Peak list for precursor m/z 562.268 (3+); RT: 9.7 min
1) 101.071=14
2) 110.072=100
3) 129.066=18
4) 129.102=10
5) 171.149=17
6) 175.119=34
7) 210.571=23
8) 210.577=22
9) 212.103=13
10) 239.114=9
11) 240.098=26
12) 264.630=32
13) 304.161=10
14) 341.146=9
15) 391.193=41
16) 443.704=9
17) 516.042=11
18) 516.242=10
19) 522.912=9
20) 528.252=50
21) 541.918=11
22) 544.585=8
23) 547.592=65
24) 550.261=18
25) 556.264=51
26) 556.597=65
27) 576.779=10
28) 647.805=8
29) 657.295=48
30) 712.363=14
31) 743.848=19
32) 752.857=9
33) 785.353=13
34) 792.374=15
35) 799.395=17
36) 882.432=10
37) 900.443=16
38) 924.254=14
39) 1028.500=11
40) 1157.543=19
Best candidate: TPLRDESTQEHSER (near certain)
Calculated monoisotopic mass: 1683.7812 Da
Protein: Nuclear receptor-interacting protein 1 (NRIP1, P48552)
Precursor neutral mass: 1683.782 Da
Assignments: imm Q (101.071), imm H (110.072), y1 (175.119), y4^2 (264.630), y2 (304.161), y3 (391.193), y7^2 (443.704), y4 (528.252), precursor-H2O^3 (556.264), precursor-NH3^3 (556.597), b11^2 (647.805), y5 (657.295), b6 (712.363), y12^2 (743.848), y6 (785.353), y13^2 (792.374), b7 (799.395), b8-H2O (882.432), b8 (900.443), b9 (1028.500), b10 (1157.543)

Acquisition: Species sampled: Homo sapiens. Sample conditions: strain: U2OS; material: cells; method: Q Exactive HF. Digested with trypsin. The data were collected using HCD fragmentation.